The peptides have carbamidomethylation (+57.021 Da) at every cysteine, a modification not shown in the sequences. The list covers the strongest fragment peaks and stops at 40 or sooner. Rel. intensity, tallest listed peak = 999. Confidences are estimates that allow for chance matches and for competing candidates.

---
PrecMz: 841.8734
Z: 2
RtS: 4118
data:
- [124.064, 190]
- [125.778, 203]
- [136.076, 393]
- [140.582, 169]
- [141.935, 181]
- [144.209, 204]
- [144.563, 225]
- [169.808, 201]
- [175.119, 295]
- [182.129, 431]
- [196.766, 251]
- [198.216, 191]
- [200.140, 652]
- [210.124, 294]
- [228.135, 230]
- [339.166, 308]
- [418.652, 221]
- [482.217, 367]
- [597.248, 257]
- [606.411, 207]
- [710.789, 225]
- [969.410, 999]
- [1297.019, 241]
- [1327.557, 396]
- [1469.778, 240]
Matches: {"QVQGSDVGSIDDFCR": 0.90}
Share of listed intensity explained: 50%
Backbone bonds with an ion: 6 of 14
Source protein: Vacuolar protein sorting-associated protein 28 homolog (A0A8C4HIK0)
Protein's organism: Dicentrarchus labrax
Peaks accounted for:
  175.12 y1 +R
  482.22 y3 +FC
  597.25 y4 +D
  969.41 y8
  1327.56 y12
  228.14 b2 +QV
  210.12 b2-H2O
  339.17 b3-NH3
  200.14 a2

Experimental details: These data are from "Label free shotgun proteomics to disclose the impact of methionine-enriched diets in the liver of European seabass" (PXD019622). This sample is of Dicentrarchus labrax origin. Experimental condition: material: liver; time: 85 days of feeding. Protease used: trypsin. What were the spectra measured on? Q Exactive.